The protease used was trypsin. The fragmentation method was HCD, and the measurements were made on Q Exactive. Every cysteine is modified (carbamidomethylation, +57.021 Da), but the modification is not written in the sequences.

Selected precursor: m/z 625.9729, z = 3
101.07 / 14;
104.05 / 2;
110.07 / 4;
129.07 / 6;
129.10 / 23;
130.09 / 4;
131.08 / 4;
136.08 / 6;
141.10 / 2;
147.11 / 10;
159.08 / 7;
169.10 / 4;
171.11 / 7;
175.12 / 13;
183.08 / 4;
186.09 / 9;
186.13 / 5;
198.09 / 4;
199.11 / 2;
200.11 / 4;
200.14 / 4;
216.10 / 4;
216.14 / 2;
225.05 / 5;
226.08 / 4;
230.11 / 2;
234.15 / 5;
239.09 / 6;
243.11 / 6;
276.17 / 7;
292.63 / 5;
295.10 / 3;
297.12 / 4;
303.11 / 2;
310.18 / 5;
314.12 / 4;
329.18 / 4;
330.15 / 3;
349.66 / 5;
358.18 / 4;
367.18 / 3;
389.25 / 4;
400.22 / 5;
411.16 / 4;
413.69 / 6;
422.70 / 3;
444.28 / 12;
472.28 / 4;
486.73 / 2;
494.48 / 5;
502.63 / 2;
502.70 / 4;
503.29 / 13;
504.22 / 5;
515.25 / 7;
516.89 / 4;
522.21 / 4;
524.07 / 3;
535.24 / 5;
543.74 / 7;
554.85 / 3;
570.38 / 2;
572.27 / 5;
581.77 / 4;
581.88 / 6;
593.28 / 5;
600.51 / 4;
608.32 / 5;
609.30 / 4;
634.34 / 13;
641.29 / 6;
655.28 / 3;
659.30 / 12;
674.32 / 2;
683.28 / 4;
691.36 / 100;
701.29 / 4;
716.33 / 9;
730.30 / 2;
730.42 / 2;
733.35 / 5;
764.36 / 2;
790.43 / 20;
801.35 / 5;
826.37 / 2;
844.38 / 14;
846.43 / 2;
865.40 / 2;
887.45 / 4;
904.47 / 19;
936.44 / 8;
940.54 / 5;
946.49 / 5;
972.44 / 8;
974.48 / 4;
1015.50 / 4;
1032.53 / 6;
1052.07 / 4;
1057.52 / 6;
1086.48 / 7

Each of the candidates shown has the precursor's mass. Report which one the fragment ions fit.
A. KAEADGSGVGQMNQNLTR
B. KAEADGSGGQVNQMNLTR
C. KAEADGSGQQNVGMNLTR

C, i.e. KAEADGSGQQNVGMNLTR.

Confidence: 99%
Interpreted peaks:
101.07	imm Q
104.05	imm M
175.12	y1
186.09	GQ internal
186.13	y3-H2O++
200.14	b2
243.11	QN internal
276.17	y2
303.11	GMN internal
329.18	b3
330.15	b7++
349.66	b8-H2O++
389.25	y3
400.22	b4
413.69	b9-H2O++
422.70	b9++
486.73	b10++
503.29	y4
515.25	b5
535.24	b11-NH3++
543.74	b11++
572.27	b6
593.28	b12++
609.30	y11++
634.34	y5
641.29	b7-H2O
659.30	b7
674.32	y6-NH3
691.36	y6
716.33	b8
790.43	y7
826.37	b9-H2O
844.38	b9
865.40	y17-H2O++
887.45	y8-NH3
904.47	y8
972.44	b10
1015.50	y9-NH3
1032.53	y9
1086.48	b11